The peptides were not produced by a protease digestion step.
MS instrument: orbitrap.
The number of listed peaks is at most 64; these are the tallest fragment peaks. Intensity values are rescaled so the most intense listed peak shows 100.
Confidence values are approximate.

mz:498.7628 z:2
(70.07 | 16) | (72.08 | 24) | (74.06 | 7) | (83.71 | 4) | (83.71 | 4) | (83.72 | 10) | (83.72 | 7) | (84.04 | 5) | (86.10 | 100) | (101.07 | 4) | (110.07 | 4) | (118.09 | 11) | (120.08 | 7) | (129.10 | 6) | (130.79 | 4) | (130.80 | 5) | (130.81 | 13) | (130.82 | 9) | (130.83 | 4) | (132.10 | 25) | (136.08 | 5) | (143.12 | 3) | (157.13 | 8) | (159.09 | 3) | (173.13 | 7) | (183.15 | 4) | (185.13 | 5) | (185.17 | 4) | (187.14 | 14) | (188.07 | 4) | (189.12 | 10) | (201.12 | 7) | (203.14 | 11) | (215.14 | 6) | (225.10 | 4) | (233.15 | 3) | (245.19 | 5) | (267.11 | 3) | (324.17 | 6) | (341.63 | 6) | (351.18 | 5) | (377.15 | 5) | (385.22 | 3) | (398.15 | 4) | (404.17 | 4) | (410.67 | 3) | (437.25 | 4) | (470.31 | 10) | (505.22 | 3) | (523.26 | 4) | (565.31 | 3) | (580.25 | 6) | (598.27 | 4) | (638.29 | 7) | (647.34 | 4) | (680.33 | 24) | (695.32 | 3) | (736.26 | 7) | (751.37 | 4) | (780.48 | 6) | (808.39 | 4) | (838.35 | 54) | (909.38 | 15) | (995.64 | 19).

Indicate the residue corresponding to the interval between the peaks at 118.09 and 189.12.
Spacing 71.03 -> alanine (A), residue mass 71.04.

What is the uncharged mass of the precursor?
995.511 Da. Working: subtract the proton mass 1.00728 from the m/z, then multiply by 2.

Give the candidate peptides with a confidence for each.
{"EHMISPIAV": "secure"}

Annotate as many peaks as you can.
y1 118.09, y2 189.12, b2 267.11, b3 398.15, b5 598.27, b6 695.32, b5-H2O 580.25, imm P 70.07, imm V 72.08, imm E-H2O 84.04, imm L/I 86.10, imm H 110.07